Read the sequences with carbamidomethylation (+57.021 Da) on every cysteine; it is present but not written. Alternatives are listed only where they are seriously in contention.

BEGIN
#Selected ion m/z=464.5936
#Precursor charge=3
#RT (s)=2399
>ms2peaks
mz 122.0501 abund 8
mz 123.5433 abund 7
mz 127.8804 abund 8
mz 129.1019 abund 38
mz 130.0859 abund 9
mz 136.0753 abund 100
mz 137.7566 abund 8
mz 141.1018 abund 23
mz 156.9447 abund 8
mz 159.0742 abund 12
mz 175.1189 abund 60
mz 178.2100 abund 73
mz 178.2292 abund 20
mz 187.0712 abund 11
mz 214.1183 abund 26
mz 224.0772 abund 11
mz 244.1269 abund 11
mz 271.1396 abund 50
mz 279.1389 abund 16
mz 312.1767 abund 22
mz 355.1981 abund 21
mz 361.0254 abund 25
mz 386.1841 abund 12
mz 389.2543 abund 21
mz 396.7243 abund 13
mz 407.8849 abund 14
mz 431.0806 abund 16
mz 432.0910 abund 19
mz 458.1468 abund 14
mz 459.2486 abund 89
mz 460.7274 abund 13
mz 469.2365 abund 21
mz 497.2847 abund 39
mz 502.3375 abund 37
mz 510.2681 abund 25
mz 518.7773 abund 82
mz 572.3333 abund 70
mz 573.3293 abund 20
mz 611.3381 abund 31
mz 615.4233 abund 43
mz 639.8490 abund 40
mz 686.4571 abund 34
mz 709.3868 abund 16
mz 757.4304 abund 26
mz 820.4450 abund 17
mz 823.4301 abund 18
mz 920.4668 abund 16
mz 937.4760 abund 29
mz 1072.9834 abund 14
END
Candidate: IK[+114.0429]VNNHLFHR (confidence 99%)
Intensity explained: 40%
Cleavages seen: 9 of 9
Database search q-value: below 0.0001
Precursor neutral mass: 1390.759 Da
Residues the ladder does not order: none
Fragment matches:
175.1189  y1
312.1767  y2
355.1981  y5++
459.2486  y3
460.7274  y7-NH3++
469.2365  y7++
510.2681  y8-NH3++
518.7773  y8++
572.3333  y4
639.8490  y9++
709.3868  y5
820.4450  b6
823.4301  y6
920.4668  y7-NH3
937.4760  y7

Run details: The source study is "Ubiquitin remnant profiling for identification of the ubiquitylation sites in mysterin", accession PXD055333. Organism of origin: Homo sapiens. Recorded for this sample: strain: HEK293T; material: cells; genotype: mysterin wild type overexpression; extract: K-ε-GG ubiquitin remnant peptide enrichment. Digestion was done with trypsin. Fragmentation: HCD; instrument: Orbitrap Fusion Lumos.